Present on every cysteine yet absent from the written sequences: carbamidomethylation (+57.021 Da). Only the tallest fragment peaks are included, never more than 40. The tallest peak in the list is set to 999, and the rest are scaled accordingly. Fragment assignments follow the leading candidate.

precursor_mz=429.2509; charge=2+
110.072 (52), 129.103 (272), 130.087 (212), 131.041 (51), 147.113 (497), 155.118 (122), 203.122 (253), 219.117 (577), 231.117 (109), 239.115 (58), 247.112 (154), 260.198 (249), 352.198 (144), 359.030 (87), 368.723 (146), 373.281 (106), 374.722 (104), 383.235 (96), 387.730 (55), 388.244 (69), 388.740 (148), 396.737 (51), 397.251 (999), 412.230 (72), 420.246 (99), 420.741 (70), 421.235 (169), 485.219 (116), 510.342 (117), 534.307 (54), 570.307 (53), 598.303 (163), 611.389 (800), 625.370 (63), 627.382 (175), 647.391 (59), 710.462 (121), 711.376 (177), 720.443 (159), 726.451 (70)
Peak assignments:
397.251  p-CH4SO^2
611.389  y5
219.117  a2
147.113  y1
129.103  y1-H2O
260.198  y2
130.087  y1-NH3
598.303  b5
247.112  b2
352.198  internal-THI
710.462  y6
510.342  y4
485.219  b4
373.281  y3
420.246  p-H2O^2
420.741  p-NH3^2
647.391  b6-CH4SO
239.115  internal-TH
534.307  b5-CH4SO
570.307  a5
110.072  immonium H
Rank 1: M[Oxidation]VTHILK, probability 99%
Modified residues: oxidation on M1
Molecular formula: C38H68N10O10S
Theoretical neutral mass: 856.4841 Da
Mass error: +3.7 ppm
Explained intensity: 70%
Bond coverage: 6 of 6
From protein: Stromelysin-2 (MMP10, P09238)
Residues: 463-469
Species: Homo sapiens
Measured neutral mass: 856.487 Da
Order taken from the database: none

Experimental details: Organism of origin: Homo sapiens. The peptides come from proteins digested with trypsin. Fragmentation type: HCD.